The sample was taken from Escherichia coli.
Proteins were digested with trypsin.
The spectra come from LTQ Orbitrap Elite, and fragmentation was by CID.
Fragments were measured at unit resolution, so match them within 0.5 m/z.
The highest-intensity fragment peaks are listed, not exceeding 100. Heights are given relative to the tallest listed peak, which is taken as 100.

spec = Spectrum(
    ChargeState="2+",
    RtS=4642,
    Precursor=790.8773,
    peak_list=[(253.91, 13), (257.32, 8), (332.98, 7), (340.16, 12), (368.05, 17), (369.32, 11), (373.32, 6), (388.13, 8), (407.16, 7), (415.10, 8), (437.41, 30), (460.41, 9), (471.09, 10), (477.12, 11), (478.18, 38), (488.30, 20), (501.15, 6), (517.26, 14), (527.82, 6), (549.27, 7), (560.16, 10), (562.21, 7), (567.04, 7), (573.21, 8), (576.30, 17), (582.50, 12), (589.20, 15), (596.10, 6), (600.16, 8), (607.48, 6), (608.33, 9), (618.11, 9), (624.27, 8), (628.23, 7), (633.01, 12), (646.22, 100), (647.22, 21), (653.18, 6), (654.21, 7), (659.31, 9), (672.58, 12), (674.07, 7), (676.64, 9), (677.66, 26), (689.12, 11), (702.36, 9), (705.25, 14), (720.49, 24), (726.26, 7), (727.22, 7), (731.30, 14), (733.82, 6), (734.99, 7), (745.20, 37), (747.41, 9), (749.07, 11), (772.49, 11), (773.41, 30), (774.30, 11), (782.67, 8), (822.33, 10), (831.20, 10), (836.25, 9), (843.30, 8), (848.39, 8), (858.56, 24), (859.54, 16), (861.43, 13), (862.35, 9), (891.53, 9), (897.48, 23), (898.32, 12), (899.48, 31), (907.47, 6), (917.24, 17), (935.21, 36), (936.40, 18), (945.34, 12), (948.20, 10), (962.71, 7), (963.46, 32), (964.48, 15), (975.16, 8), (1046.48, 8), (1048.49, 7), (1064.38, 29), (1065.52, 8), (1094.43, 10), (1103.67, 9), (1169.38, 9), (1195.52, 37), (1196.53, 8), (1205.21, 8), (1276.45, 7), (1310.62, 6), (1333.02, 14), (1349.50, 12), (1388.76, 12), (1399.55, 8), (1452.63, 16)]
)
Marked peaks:
mz,ion
407.16,y3
478.18,y4
720.49,y6
963.46,y9
1064.38,y10
1195.52,y11
1310.62,y12
1452.63,y14
517.26,b5
861.43,b9
702.36,y6-18
1046.48,y10-18
600.16,b6-18
843.30,b9-18
862.35,b9 13C
964.48,y9 13C
1065.52,y10 13C
1196.53,y11 13C
First choice: KAADMTGADIEAMTR
How sure: firm, 99%
Elemental formula: C63H109N19O24S2
Precursor error: +4.2 ppm
Share of listed intensity explained: 21%
Cleavages seen: 8 of 14
From protein: Large ribosomal subunit protein uL11 (rplK, P0A7J9)
Organism: Escherichia coli